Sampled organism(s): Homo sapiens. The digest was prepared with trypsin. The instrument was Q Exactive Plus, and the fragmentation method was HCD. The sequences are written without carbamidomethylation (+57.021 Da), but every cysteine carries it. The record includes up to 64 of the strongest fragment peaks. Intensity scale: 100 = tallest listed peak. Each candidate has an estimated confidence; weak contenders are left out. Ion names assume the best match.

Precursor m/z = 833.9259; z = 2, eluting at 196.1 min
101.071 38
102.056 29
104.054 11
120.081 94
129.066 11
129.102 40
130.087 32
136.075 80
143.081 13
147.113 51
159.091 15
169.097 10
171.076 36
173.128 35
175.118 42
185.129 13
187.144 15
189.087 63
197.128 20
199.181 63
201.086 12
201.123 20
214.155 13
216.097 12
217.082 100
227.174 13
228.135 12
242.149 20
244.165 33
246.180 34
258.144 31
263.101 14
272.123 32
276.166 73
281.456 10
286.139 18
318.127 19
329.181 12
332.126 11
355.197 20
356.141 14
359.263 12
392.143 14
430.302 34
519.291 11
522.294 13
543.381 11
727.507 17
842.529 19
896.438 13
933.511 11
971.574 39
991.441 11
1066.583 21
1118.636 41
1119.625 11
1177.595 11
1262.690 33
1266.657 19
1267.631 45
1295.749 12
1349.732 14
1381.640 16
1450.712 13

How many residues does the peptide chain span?
16 residues.

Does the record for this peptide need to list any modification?
No modifications to list.

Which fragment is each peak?
102.056 [immonium E], 120.081 [immonium F], 129.102 [y1-H2O], 130.087 [y1-NH3], 147.113 [y1], 189.087 [a2], 217.082 [b2], 246.180 [y2], 318.127 [b3], 359.263 [y3], 392.143 [FED internal], 430.302 [y4], 543.381 [y5], 727.507 [y7], 842.529 [y8], 971.574 [y9], 1118.636 [y10], 1262.690 [y12], 1349.732 [y13]

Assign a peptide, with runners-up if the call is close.
SETSGSFEDALLAIVK (0.90)